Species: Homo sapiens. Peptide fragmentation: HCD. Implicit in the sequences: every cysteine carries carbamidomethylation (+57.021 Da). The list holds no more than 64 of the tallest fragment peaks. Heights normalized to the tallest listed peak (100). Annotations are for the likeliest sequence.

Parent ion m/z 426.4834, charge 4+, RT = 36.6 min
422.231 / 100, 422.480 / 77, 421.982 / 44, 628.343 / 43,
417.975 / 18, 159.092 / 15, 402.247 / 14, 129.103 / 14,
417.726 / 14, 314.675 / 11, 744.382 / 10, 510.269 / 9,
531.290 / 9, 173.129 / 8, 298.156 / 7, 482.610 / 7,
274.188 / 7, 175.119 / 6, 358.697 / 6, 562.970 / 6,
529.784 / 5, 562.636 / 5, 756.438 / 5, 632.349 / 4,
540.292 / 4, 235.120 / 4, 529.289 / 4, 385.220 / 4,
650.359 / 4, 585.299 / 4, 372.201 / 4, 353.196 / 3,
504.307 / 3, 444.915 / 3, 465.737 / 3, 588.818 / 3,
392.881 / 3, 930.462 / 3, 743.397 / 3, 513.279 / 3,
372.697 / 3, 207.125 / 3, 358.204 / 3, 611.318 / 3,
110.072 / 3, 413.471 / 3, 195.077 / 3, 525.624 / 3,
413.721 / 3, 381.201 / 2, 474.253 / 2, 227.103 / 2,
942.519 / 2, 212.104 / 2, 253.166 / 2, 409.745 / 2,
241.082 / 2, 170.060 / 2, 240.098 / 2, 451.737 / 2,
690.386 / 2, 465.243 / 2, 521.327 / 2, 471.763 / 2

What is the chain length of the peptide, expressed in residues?
13 residues long.

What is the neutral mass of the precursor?
(m/z − 1.00728) × 4 = 1701.904 Da.

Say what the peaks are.
immonium H (110.072) | immonium W (159.092) | y1+ (175.119) | PH-CO internal (207.125) | PE internal (227.103) | PH internal (235.120) | b2-H2O+ (240.098) | b2-NH3+ (241.082) | y2+ (274.188) | y5++ (314.675) | b6-H2O++ (372.201) | b6-NH3++ (372.697) | y3-NH3+ (385.220) | y9+++ (392.881) | y3+ (402.247) | precursor-H2O++++ (421.982) | precursor-NH3++++ (422.231) | precursor-NH3++++ 13C (422.480) | y10+++ (444.915) | b7-H2O++ (465.243) | b7-NH3++ (465.737) | y7++ (471.763) | y11+++ (482.610) | LRPH internal (504.307) | b12+++ (510.269) | y4-H2O+ (513.279) | y12+++ (525.624) | b8-H2O++ (529.289) | b8-NH3++ (529.784) | y4+ (531.290) | y8++ (540.292) | y9++ (588.818) | y5-NH3+ (611.318) | y5+ (628.343) | b6-H2O+ (743.397) | b6-NH3+ (744.382) | y6+ (756.438) | b7-NH3+ (930.462) | y7+ (942.519)

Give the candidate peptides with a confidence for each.
QELRPHWKPEQVR
Estimated confidence: high, 90%

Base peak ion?
The signal at m/z 422.231 corresponds to precursor-NH3++++, namely the whole peptide after loss of ammonia.